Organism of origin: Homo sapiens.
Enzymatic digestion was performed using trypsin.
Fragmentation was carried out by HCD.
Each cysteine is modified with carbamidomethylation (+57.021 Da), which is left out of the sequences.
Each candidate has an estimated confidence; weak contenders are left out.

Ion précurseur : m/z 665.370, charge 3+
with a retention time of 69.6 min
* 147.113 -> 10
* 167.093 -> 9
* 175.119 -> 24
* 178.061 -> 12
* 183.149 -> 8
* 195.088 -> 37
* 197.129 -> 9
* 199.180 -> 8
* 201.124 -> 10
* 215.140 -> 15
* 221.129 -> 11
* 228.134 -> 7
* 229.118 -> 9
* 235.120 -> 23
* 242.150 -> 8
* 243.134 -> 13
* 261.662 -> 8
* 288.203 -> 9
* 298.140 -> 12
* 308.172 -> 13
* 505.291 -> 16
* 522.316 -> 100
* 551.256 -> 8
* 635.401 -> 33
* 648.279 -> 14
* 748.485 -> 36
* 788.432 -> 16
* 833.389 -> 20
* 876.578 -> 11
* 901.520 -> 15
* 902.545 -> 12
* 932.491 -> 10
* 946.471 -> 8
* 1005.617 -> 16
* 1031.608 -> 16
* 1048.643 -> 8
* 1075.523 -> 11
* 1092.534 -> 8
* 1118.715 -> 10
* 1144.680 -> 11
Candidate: GHLENNPALEK[+43.0058]LLPHIR
Conf.: 0.99
Elemental formula: C88H144N28O25; Calculated monoisotopic mass: 1993.0857 Da; Matched intensity: 67%; Bond coverage: 11 of 16; Source protein: Large ribosomal subunit protein uL10 (RPLP0, P05388); Residues: 67-83; Observed mass: 1993.088 Da; Residues whose order the peaks leave open: G1-H2, E4-N5, N6-A8, P14-H15
Fragment matches:
| m/z | ion |
|---|---|
| 175.119 | y1 +R |
| 288.203 | y2 +I |
| 522.316 | y4 +PH |
| 261.662 | y4++ |
| 635.401 | y5 +L |
| 748.485 | y6 +L |
| 195.088 | b2 +GH |
| 308.172 | b3 +L |
| 551.256 | b5 +EN |
| 833.389 | b8 +NPA |
| 946.471 | b9 +L |
| 1075.523 | b10 +E |
| 505.291 | y4-NH3 |
| 1031.608 | y8-NH3 |
| 1144.680 | y9-NH3 |
| 648.279 | b6-NH3 |
| 167.093 | a2 |
| 215.140 | internal LE-CO |
| 235.120 | internal PH |
| 243.134 | internal LE |